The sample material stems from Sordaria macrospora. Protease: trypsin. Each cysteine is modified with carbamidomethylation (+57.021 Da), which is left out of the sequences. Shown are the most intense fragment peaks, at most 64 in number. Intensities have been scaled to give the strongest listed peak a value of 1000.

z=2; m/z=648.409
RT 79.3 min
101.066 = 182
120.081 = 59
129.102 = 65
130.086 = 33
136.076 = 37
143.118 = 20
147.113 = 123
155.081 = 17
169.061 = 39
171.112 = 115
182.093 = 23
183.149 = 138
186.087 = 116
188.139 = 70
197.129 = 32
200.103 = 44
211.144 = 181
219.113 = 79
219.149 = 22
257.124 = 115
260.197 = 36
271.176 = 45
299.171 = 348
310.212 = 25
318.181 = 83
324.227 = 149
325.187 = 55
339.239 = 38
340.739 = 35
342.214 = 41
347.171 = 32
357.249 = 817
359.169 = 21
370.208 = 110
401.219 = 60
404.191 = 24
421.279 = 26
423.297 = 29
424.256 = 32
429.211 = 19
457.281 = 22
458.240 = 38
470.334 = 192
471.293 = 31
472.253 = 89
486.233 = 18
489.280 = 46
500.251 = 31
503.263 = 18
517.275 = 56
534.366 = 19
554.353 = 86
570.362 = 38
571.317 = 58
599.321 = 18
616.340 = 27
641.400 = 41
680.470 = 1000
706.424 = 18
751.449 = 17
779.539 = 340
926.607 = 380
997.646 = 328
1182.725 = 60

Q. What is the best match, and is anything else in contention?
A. {"LGQAFVPILPIK": "99%"}

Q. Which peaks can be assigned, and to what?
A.
imm. F: 120.081
y1-H2O: 129.102
y1-NH3: 130.086
a2: 143.118
y1: 147.113
b2: 171.112
int. PI-CO: 183.149
int. GQ: 186.087
int. VP: 197.129
int. QA: 200.103
int. PI: 211.144
int. AF: 219.113
int. GQA: 257.124
y2: 260.197
a3: 271.176
b3: 299.171
int. VPI: 310.212
int. AFV: 318.181
int. PIL: 324.227
y3-H2O: 339.239
y6(2+): 340.739
a4: 342.214
int. QAF: 347.171
y3: 357.249
b4: 370.208
int. GQAF: 404.191
int. PILP: 421.279
int. VPIL: 423.297
int. FVPI: 457.281
y4: 470.334
a5: 489.280
b5-NH3: 500.251
b5: 517.275
int. PILPI: 534.366
b6-NH3: 599.321
b6: 616.340
y6: 680.470
y7: 779.539
y8: 926.607
y9: 997.646
y11: 1182.725

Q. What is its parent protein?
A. DUF3176 domain containing protein (SMACR_07646, A0A8S8ZSX9), residues 353 to 364.